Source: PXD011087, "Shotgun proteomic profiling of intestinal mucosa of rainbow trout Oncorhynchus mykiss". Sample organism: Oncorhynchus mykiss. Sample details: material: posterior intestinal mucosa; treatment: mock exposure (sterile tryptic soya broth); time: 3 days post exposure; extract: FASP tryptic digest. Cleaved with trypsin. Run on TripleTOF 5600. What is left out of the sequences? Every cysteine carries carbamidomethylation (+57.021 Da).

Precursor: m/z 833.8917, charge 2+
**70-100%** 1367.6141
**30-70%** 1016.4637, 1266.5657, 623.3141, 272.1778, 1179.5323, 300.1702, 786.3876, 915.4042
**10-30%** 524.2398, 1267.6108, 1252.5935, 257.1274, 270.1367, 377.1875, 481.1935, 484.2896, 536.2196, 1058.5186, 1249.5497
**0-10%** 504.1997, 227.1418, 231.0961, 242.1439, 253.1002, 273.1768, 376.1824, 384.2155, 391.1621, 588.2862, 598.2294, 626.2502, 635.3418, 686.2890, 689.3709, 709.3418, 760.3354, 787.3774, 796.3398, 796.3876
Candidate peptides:
1. IWTSYTEYVFSRD (prob. 0.99)
Modifications: none; Theoretical neutral mass: 1665.7675 Da; Mass error: +0.8 ppm; Cleavages seen: 8 of 12; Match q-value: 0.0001; Observed mass: 1665.769 Da
Peak assignments: 231.0961 -> int. TE, 272.1778 -> a2, 300.1702 -> b2, 481.1935 -> int. SYTE, 524.2398 -> y4, 623.3141 -> y5, 786.3876 -> y6, 915.4042 -> y7, 1016.4637 -> y8, 1179.5323 -> y9, 1249.5497 -> y10-NH3, 1266.5657 -> y10, 1367.6141 -> y11